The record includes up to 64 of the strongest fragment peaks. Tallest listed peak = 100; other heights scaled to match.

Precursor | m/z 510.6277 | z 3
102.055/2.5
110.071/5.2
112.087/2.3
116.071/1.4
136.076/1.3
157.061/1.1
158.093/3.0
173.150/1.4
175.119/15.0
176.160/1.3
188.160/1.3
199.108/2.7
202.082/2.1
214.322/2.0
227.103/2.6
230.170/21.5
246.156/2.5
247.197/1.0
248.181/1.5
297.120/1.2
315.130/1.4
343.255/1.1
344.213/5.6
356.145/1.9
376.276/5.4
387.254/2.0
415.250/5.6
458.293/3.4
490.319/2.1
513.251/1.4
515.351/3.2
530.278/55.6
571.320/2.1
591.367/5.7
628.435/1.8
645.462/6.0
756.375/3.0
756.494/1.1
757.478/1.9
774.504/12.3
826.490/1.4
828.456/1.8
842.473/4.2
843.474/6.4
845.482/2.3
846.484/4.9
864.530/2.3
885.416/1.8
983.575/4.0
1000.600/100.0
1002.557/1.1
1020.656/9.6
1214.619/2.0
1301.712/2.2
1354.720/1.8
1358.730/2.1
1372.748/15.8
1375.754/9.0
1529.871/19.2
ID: [+229.1629]-NADPEELK[+229.1629]R (confidence 99%)
Calculated mass: 1528.8615 Da | Share of listed intensity explained: 72% | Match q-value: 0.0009 | Protein match: Collagen alpha-1(VII) chain (COL7A1, Q02388) | Precursor neutral mass: 1528.861 Da | Order not fixed by the main ion series: P4-E5, L7-K8
Peak labels:
175.119,y1
645.462,y3
774.504,y4
1000.600,y6
344.213,b1
415.250,b2
530.278,b3
756.375,b5
885.416,b6
158.093,y1-NH3
515.351,y2-NH3
628.435,y3-NH3
756.494,y4-H2O
757.478,y4-NH3
983.575,y6-NH3
513.251,b3-NH3
387.254,a2
1529.871,parent
199.108,int. PE-CO
227.103,int. PE
356.145,int. PEE
826.490,int. PEELK[+229.1629]
102.055,immonium E
112.087,immonium R-NH3
230.170,whole tag

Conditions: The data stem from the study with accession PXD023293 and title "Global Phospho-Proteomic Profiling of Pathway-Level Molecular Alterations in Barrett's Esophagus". Biological source: Homo sapiens. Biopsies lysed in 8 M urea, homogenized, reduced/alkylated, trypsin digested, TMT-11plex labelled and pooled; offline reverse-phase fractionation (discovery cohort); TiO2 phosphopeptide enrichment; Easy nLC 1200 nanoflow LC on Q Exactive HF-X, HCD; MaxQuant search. The sample: material: esophageal biopsy; multiplexed: Barrett's esophagus, paired adjacent normal and non-Barrett's control biopsies. Digest: trypsin. The measurements were made on Q Exactive HF-X. Charge deconvolution was applied to those fragments whose charge was readable.